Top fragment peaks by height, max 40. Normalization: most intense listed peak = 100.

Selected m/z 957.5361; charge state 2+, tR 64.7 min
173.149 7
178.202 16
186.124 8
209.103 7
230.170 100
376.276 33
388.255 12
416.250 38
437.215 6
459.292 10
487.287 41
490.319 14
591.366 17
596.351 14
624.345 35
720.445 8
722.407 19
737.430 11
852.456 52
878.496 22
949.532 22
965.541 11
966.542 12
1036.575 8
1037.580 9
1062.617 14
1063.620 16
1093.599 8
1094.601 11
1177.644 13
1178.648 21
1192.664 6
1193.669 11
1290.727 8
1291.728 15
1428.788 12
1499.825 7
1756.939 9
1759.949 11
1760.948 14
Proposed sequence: (tmt)-WAHLDIAGVMTNK(tmt) 99%
Modified residues: a TMT 6/10/11-plex tag on the N-terminus and a TMT 6/10/11-plex tag on K13
Molecular formula: C81[13C]8H142N20[15N]2O22S
Calculated mass: 1913.0599 Da
Bond coverage: 12 of 12
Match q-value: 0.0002
Protein: Cytosol aminopeptidase (Lap3, Q9CPY7)
Location: 477-489
Observed mass: 1913.058 Da
Stretches of unproven order: none
Peak assignments:
| m/z | ion |
|---|---|
| 376.28 | y1 |
| 490.32 | y2 |
| 591.37 | y3 |
| 722.41 | y4 |
| 878.50 | y6 |
| 949.53 | y7 |
| 1062.62 | y8 |
| 1177.64 | y9 |
| 1290.73 | y10 |
| 416.25 | b1 |
| 487.29 | b2 |
| 624.35 | b3 |
| 737.43 | b4 |
| 852.46 | b5 |
| 965.54 | b6 |
| 1036.58 | b7 |
| 1093.60 | b8 |
| 1192.66 | b9 |
| 388.26 | a1 |
| 459.29 | a2 |
| 596.35 | a3 |
| 209.10 | int. AH |
| 437.22 | int. AHLD |
| 230.17 | intact tag |
| 966.54 | b6+i |
| 1037.58 | b7+i |
| 1063.62 | y8+i |
| 1094.60 | b8+i |

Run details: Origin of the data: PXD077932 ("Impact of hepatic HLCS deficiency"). In terms of species, the sample is from Mus musculus. The digest was prepared with trypsin. Setup: Orbitrap Fusion Lumos, HCD.